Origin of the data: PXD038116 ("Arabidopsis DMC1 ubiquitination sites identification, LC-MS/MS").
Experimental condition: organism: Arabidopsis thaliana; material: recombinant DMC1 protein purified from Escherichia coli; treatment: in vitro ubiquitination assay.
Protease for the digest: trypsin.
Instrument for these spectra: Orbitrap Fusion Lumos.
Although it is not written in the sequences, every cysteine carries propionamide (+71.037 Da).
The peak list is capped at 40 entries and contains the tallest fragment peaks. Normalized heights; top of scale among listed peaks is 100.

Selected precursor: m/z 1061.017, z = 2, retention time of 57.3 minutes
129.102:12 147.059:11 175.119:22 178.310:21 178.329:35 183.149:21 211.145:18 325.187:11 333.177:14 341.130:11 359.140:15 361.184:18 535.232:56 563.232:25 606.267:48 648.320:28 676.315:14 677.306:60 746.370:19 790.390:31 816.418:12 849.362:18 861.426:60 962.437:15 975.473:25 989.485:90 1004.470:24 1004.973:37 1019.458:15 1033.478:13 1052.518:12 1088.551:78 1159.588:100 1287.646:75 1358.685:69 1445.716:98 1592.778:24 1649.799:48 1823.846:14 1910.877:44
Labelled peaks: 175.119 (y(1)), 183.149 (a(2)), 211.145 (b(2)), 341.130 (int PSC-H2O), 359.140 (int PSC), 361.184 (y(3)), 535.232 (y(4)), 563.232 (int PSCGF), 606.267 (y(5)), 648.320 (a(6)), 676.315 (b(6)), 677.306 (y(6)), 790.390 (y(7)), 861.426 (y(8)), 962.437 (b(9)), 989.485 (y(9)), 1004.470 (y(19)++), 1004.973 (y(19)++ isotope), 1033.478 (b(10)), 1052.518 (precursor-NH3++), 1088.551 (y(10)), 1159.588 (y(11)), 1287.646 (y(12)), 1358.685 (y(13)), 1445.716 (y(14)), 1592.778 (y(15)), 1649.799 (y(16)), 1823.846 (y(17)), 1910.877 (y(18))
ID: LPSCGFSAQAVQALAACGER
Probability correct: 99%
PTMs: only the fixed ones; Monoisotopic mass: 2120.0143 Da; Matched intensity: 86%; Bond coverage: 18 of 19; Neutral mass: 2120.019 Da